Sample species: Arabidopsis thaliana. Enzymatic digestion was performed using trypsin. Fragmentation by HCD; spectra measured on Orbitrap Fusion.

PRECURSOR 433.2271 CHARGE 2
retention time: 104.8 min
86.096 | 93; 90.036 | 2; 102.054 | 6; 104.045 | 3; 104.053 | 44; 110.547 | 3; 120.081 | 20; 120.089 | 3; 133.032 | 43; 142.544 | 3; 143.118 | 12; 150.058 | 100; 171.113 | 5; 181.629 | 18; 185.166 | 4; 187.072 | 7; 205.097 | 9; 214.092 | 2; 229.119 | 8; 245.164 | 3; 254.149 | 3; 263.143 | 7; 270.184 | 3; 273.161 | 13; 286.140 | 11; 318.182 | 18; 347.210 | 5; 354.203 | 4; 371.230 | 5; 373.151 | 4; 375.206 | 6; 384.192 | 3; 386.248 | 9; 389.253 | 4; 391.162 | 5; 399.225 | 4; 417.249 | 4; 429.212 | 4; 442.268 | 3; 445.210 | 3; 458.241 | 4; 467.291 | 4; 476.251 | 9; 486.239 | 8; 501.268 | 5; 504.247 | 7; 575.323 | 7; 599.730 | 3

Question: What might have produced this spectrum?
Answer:
1. FGIVEGLM | 95%

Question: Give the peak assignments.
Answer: 86.096 (Imm-L/I), 102.054 (Imm-E), 104.053 (Imm-M), 120.081 (Imm-F), 143.118 (internal-GI-CO), 150.058 (y1), 171.113 (internal-GI), 187.072 (internal-EG), 205.097 (b2), 229.119 (internal-VE), 263.143 (y2), 270.184 (internal-GIV), 286.140 (internal-VEG), 318.182 (b3), 389.253 (a4), 399.225 (internal-GIVE), 417.249 (b4)

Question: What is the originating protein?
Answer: Glyceraldehyde-3-phosphate dehydrogenase GAPC2, cytosolic (GAPC2, Q9FX54), residues 172 to 179; it is shared, with other genes numbering 6.

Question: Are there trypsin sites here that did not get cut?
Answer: None were missed.

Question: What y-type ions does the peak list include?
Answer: y1 and y2.

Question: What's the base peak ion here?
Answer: Ion y1 is the peak at m/z 150.058: the last residue (M), charge 1+.